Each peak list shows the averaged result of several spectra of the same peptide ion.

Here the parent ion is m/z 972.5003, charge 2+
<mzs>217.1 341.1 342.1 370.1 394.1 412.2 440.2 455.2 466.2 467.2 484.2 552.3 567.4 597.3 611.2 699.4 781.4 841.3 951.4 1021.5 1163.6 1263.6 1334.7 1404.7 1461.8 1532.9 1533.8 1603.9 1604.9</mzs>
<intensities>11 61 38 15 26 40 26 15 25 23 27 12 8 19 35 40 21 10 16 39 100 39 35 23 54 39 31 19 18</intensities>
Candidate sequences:
  PTAAAAGAAVAAASAAEQAAFR 90%
Modified residues: none
Elemental formula: C83H134N26O28
Matched intensity: 67%
Bonds covered: 7 of 21
Fragment assignments: b4+ at 341.1 | b5-H2O+ at 394.1 | b5+ at 412.2 | a6+ at 455.2 | b6-NH3+ at 466.2 | b8+ at 611.2 | b10+ at 781.4 | y10+ at 1021.5 | y12+ at 1163.6 | b17-H2O+ at 1334.7 | y15+ at 1404.7 | y16+ at 1461.8 | y17+ at 1532.9 | y17+ isotope at 1533.8 | y18+ at 1603.9 | y18+ isotope at 1604.9

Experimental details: Source species: Zea mays. How were the ions fragmented? By HCD. Expect fragment mass errors of up to 0.5 m/z.